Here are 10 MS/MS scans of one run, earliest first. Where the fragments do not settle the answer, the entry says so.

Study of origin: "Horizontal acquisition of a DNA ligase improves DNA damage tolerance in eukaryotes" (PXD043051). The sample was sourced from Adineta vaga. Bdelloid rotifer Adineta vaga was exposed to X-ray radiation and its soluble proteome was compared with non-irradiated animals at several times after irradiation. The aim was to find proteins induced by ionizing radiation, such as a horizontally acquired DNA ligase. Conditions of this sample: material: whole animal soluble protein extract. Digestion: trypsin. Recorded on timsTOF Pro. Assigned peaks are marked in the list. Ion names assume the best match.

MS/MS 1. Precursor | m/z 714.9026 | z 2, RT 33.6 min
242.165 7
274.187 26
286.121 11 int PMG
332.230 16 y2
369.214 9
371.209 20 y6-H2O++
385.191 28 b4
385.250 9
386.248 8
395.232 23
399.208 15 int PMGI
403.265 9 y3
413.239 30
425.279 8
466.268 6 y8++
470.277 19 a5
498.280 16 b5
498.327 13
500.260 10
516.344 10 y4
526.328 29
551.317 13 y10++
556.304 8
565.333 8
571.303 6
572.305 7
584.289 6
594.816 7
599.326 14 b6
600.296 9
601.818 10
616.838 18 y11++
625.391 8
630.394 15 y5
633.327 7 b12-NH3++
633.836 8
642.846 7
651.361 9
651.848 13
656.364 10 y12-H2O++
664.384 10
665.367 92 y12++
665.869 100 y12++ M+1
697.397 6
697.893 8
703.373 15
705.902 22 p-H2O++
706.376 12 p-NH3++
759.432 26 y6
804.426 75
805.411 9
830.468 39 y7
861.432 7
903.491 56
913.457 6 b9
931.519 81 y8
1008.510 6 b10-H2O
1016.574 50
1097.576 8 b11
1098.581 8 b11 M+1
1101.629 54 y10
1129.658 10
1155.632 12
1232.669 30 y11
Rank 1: VPMGITAENLAK[Carbamidomethyl]K
P(correct): 70%
Other possibilities: VPMGITAENLAKK[Carbamidomethyl] (prob. 5%)
Same sequence; the site is what is uncertain.

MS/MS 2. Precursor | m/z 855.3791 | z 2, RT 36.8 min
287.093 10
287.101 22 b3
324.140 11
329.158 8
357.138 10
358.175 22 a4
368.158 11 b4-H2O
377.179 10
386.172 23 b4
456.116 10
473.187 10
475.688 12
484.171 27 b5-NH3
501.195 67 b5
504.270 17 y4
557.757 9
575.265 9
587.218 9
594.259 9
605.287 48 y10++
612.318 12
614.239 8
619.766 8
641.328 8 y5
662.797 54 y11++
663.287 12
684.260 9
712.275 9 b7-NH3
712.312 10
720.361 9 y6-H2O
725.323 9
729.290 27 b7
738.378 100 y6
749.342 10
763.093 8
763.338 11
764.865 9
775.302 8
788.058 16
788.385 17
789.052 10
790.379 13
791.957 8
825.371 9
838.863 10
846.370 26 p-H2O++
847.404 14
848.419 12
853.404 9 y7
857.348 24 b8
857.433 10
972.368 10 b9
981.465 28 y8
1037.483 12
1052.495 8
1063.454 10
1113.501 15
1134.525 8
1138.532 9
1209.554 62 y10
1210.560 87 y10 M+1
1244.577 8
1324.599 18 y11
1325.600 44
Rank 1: N[Deamidated]GNVDPMQDPHDELK
P(correct): 90%
Other possibilities: NGN[Deamidated]VDPMQDPHDELK (prob. 5%)
Same sequence; the site is what is uncertain.
Calculated mass: 1708.7363 Da | Mass error: +4.3 ppm

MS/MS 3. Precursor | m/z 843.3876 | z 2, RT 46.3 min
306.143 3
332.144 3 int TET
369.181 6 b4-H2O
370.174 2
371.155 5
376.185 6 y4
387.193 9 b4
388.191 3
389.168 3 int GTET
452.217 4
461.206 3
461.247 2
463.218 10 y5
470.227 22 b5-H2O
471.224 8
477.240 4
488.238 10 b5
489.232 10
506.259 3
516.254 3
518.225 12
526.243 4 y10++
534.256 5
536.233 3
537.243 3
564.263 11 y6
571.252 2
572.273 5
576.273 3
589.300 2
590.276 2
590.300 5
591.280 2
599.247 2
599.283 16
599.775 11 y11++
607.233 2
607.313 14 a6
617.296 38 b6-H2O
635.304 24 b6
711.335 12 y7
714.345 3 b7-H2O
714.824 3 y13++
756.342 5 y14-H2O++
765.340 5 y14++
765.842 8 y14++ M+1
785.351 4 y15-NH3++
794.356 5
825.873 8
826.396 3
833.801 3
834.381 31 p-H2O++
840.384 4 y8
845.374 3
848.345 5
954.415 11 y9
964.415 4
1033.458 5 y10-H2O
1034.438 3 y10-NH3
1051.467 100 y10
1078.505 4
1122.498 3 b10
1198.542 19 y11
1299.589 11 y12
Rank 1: VGTETFPNEFTSGDGK
P(correct): 99%
Calculated mass: 1684.7580 Da | Mass error: +1.5 ppm

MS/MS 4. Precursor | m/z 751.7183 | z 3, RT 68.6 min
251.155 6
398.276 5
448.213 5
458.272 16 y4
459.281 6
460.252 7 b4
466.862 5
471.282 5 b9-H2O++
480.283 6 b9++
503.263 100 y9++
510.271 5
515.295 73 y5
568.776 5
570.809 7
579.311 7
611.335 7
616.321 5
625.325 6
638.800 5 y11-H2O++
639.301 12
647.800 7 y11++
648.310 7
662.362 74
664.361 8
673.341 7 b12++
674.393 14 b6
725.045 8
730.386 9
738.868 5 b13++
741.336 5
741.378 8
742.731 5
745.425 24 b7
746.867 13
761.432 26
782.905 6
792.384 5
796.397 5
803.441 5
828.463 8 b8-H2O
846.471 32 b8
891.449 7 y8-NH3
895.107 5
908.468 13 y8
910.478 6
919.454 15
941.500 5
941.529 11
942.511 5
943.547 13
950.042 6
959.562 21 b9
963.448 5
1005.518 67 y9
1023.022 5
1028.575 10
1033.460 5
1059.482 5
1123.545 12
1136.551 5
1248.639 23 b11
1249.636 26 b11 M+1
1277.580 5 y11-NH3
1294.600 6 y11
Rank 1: KP[Oxidation]AFTIATIC[Carbamidomethyl]EPMVYGPSVR
P(correct): 70%

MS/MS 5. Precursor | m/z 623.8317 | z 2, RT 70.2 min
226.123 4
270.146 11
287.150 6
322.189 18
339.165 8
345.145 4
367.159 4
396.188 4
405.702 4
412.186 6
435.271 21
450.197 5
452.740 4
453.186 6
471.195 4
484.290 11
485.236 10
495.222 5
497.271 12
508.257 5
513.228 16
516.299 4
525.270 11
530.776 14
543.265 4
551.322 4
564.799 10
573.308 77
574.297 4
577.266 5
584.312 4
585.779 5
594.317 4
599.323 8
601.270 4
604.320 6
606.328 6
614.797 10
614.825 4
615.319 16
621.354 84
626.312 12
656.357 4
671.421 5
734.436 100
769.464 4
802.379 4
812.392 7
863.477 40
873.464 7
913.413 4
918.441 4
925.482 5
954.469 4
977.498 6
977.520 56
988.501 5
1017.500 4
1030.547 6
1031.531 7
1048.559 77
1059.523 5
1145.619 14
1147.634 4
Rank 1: not identified

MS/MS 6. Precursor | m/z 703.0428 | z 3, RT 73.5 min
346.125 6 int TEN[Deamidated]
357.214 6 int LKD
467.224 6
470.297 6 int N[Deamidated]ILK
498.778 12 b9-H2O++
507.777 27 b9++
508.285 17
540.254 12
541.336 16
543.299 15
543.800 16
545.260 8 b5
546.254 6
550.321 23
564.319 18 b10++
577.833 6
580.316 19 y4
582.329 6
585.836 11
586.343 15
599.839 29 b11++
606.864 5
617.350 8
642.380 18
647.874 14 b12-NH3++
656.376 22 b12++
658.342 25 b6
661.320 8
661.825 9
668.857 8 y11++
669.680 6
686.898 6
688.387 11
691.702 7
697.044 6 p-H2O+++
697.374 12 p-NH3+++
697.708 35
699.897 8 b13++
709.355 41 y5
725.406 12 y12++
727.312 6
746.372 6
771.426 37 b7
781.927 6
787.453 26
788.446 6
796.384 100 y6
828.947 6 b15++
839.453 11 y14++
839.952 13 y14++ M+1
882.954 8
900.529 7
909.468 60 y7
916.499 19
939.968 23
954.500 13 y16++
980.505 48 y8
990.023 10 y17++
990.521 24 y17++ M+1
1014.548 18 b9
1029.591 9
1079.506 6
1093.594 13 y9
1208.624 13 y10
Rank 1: KATEN[Deamidated]ILKDIALSEELYR
P(correct): 98%
Calculated mass: 2106.1209 Da | Mass error: -6.8 ppm

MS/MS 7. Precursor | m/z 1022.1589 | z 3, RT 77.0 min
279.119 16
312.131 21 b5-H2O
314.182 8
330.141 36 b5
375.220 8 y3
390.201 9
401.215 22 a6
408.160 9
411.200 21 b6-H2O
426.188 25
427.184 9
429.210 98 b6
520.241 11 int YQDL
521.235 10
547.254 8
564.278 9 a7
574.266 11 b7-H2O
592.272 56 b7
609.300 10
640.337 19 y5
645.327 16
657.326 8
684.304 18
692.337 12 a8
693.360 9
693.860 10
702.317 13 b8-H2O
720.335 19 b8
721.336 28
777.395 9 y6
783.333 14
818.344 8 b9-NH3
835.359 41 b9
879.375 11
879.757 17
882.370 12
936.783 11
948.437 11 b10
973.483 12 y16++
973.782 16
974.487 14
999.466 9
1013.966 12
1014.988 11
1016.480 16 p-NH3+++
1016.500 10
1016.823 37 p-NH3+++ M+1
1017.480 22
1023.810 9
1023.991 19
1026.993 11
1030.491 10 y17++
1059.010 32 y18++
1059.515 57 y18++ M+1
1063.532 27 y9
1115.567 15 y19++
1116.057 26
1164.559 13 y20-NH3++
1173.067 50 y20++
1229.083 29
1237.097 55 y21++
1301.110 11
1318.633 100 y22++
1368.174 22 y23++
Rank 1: SGGGAVYQDLGNTC[Propionamide]FTFLVSQAHHQLDK
P(correct): 35%

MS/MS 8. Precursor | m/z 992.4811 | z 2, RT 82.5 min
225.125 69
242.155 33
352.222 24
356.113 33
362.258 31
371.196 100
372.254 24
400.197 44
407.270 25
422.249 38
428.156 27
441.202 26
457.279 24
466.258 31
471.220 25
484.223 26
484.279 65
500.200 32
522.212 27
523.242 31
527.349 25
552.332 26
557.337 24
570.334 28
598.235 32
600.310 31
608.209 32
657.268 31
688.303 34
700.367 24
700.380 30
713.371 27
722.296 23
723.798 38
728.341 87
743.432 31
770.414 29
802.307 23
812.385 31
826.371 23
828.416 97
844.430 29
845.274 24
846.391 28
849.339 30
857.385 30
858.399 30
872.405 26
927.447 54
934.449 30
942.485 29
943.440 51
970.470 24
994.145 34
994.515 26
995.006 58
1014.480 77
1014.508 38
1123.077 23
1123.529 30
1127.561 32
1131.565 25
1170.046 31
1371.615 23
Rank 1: none found

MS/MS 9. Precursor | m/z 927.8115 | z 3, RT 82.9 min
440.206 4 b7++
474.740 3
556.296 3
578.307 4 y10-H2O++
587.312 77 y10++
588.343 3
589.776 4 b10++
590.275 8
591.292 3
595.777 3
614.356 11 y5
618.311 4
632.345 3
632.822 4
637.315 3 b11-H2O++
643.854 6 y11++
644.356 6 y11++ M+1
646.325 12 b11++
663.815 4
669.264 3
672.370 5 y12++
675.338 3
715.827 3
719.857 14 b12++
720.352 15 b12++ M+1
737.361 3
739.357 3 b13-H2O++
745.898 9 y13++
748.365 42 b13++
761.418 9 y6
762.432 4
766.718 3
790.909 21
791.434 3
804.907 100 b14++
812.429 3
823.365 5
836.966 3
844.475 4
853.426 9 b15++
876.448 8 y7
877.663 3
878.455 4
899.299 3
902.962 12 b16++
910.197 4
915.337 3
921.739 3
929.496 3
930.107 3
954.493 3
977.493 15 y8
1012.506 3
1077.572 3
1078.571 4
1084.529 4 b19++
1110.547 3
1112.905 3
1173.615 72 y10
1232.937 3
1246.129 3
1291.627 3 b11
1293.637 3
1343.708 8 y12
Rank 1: KFETYH[Oxidation]GGELLFGLPVTDFPQLEK
P(correct): 35%

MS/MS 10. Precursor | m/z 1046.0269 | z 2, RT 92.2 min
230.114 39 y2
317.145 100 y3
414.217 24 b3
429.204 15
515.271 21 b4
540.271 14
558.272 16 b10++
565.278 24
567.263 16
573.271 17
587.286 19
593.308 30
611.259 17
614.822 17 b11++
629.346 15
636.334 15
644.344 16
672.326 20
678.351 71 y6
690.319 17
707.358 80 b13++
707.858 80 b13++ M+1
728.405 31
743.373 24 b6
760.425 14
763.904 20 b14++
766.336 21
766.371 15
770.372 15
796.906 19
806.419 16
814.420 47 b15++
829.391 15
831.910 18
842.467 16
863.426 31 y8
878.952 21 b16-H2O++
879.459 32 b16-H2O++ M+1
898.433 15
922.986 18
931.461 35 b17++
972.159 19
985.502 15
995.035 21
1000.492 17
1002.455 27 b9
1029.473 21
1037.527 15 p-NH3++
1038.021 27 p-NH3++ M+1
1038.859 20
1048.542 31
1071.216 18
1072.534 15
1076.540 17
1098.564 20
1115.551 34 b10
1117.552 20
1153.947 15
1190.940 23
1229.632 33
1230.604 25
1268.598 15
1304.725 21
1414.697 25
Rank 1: HLYTLDSGDIINALTFSPN
P(correct): 99%
Calculated mass: 2090.0320 Da | Mass error: +3.4 ppm | Protein: Small ribosomal subunit protein RACK1 (BJG266_LOCUS23720, A0A816CL93) | Protein positions: 233-251